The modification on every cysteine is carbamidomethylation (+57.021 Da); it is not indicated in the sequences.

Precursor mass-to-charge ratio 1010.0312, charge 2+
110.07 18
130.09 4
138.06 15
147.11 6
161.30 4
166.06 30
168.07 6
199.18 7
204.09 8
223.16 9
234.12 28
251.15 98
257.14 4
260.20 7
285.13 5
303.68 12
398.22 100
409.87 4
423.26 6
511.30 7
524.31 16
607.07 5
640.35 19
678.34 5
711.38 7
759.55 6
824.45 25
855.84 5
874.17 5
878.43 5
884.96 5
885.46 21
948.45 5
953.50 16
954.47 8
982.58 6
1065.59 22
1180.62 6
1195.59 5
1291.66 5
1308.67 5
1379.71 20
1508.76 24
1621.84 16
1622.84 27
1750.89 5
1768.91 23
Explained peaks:
| m/z | ion |
|---|---|
| 147.11 | y1+ |
| 260.20 | y2+ |
| 423.26 | y3+ |
| 524.31 | y4+ |
| 824.45 | y7+ |
| 1065.59 | y9+ |
| 1180.62 | y10+ |
| 1308.67 | y11+ |
| 1379.71 | y12+ |
| 1508.76 | y13+ |
| 1621.84 | y14+ |
| 1768.91 | y15+ |
| 884.96 | y15++ |
| 953.50 | y16++ |
| 251.15 | b2+ |
| 398.22 | b3+ |
| 511.30 | b4+ |
| 640.35 | b5+ |
| 711.38 | b6+ |
| 954.47 | b8+ |
| 130.09 | y1-NH3+ |
| 1291.66 | y11-NH3+ |
| 1750.89 | y15-H2O+ |
| 223.16 | a2+ |
| 257.14 | int HF-CO |
| 285.13 | int HF |
| 110.07 | imm H |
| 1622.84 | y14+ iso1 |
Proposed sequence: IHFIEAQDLQGKDTYLK - firm
Elemental formula: C92H143N23O28
Theoretical neutral mass: 2018.0473 Da
Precursor error: +0.3 ppm
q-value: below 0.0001
Protein's organism: Homo sapiens
Measured neutral mass: 2018.048 Da
Residues the ladder does not order: L9-Q10, G11-D13

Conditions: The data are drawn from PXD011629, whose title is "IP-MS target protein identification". Conditions of this sample: material: SDS-PAGE gel band of immunoprecipitate; treatment: immunoprecipitation with monoclonal antibody; extract: antibody pull-down, in-gel digest. Proteolysis was carried out with trypsin. Fragmentation | HCD.